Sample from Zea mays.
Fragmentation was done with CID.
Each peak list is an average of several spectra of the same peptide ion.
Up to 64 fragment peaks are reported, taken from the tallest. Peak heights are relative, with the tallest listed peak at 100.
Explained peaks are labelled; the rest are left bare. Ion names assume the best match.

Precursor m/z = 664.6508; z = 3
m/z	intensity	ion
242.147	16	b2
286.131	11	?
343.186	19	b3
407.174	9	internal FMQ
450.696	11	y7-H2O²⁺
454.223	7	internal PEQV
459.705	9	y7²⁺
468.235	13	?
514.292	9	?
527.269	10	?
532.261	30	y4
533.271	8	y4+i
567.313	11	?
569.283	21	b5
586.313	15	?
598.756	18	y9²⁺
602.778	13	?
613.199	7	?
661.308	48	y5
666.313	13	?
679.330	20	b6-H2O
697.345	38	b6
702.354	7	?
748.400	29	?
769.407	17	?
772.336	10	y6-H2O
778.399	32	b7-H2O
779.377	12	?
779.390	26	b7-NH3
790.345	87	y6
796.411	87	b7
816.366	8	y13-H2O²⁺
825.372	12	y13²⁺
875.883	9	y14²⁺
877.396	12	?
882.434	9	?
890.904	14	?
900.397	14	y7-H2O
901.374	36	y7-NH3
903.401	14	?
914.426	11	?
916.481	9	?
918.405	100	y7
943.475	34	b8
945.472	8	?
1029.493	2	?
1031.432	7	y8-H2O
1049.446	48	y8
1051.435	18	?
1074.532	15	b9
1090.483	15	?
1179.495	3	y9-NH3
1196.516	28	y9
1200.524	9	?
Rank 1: LQTPEQVFMQEEEDLR (0.99)
Mods: none
Backbone bonds with an ion: 10 of 15